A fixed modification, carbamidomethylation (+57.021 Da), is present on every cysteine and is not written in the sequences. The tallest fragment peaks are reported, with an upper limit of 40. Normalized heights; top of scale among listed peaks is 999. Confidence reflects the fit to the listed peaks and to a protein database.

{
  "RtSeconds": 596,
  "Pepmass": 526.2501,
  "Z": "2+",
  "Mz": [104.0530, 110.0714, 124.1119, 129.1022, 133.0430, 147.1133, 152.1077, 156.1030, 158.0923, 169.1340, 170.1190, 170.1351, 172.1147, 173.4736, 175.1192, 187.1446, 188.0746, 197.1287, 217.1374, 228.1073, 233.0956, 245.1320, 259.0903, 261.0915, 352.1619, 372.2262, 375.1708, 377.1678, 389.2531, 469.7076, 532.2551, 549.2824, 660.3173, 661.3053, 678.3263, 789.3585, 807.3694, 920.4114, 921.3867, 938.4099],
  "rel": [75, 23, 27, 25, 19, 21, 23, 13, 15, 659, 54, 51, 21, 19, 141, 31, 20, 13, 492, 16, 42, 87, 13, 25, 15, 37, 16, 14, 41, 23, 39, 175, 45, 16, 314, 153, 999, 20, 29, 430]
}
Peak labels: 175.12 [y1] | 389.25 [y2] | 549.28 [y3] | 678.33 [y4] | 807.37 [y5] | 938.41 [y6] | 469.71 [y6^2] | 245.13 [b2] | 158.09 [y1-NH3] | 372.23 [y2-NH3] | 532.26 [y3-NH3] | 660.32 [y4-H2O] | 661.31 [y4-NH3] | 789.36 [y5-H2O] | 921.39 [y6-NH3] | 217.14 [a2] | 233.10 [internal ME-CO] | 261.09 [internal ME] | 375.17 [internal CK(+86.04)] | 104.05 [imm M] | 133.04 [imm C(cam)]
Peptide call: LMEECK(+86.04)R
Confidence: 90%
Also possible: none
Modifications: hydroxyisobutyrylation on K6; Precursor mass error: +1.8 ppm; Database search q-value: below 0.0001; Protein's organism: Mus musculus; Observed mass: 1050.486 Da; Order taken from the database: none

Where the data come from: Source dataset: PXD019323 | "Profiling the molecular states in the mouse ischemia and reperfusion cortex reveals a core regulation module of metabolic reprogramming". The sample derives from Mus musculus. Proteins were proteolysed with trypsin. Spectra were recorded on Q Exactive Plus using HCD fragmentation.